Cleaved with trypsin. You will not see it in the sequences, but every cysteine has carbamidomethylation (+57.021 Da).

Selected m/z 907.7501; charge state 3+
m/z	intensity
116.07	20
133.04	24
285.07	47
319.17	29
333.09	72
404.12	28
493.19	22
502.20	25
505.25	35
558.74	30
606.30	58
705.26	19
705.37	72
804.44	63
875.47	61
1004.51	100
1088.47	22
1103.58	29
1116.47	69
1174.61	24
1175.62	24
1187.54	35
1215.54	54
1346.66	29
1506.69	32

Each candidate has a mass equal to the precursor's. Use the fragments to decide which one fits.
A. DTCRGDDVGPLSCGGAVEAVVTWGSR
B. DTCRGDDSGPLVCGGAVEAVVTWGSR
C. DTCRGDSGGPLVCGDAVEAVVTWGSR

Answer: C

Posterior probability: 99%
Fragment assignments:
319.17	y3
505.25	y4
606.30	y5
705.37	y6
804.44	y7
875.47	y8
1004.51	y9
1103.58	y10
1174.61	y11
1346.66	y13
1506.69	y14
705.26	b6
502.20	b10(2+)
1116.47	b11
558.74	b11(2+)
1215.54	b12
493.19	b10-H2O(2+)
1088.47	a11
1187.54	a12
333.09	internal CGD
404.12	internal CGDA
133.04	imm. C(cam)
1175.62	y11 M+1